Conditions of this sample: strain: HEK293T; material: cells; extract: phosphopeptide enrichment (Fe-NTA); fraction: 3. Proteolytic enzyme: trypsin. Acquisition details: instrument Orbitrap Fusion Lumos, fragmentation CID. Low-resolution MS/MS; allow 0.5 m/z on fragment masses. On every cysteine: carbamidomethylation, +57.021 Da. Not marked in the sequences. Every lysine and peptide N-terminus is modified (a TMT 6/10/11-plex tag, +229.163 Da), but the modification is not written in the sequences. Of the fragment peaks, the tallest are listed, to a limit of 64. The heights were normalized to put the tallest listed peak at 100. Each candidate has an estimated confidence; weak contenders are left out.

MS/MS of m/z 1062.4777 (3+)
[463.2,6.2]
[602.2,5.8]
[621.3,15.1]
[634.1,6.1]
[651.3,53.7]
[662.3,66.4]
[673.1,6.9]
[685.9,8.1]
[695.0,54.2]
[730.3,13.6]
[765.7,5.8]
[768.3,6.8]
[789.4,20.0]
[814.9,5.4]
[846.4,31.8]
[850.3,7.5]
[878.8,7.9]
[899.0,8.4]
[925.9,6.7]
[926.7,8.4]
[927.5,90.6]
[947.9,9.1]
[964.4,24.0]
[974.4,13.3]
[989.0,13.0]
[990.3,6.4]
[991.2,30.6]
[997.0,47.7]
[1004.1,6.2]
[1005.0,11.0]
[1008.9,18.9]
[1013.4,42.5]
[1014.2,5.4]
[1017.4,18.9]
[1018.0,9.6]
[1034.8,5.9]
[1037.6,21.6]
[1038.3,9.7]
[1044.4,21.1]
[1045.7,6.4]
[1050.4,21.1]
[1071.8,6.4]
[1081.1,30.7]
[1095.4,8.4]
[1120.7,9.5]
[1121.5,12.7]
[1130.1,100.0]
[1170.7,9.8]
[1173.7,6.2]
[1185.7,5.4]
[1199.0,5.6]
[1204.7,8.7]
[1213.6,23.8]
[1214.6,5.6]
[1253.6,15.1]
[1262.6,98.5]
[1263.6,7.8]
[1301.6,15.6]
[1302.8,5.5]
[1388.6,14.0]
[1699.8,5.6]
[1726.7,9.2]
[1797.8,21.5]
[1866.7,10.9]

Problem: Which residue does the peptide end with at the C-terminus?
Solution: Lysine [K].

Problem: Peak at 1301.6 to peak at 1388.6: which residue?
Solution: Observed 87.0, residue mass 87.0, matched to serine (S).

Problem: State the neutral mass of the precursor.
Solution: Multiplying (m/z − 1.00728) by 3 gives a neutral mass of 3184.411 Da.

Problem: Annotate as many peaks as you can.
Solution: 463.2: y2, 621.3: y4, 651.3: y11^2, 662.3: b4, 695.0: y12^2, 730.3: y13^2, 789.4: y6, 814.9: b14-H3PO4^2, 846.4: y7, 850.3: b15-H3PO4^2, 878.8: y16^2, 927.5: b7, 974.4: y8, 991.2: b17^2, 997.0: y18-H3PO4^2, 1081.1: y20-H3PO4^2 or y19^2, 1095.4: b9, 1130.1: y20^2, 1170.7: b20^2, 1204.7: y10, 1213.6: y23-H3PO4^2, 1253.6: y23-H2O^2, 1262.6: y23^2 or b10, 1301.6: y11, 1302.8: y11+i, 1388.6: y12, 1699.8: b15-H3PO4, 1726.7: b14, 1797.8: b15, 1866.7: b16-H2O

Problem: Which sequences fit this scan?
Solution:
1) ESSEPPAPAS[Phospho]S[Phospho]PEAASPTEQGPAGTSK (confidence 0.98)

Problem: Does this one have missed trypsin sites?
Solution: No missed sites.

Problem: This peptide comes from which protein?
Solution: Ras-responsive element-binding protein 1 (RREB1, Q92766), residues 1125 to 1151.

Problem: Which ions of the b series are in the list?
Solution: b4, b7, b9, b14, b15, b17 and b20.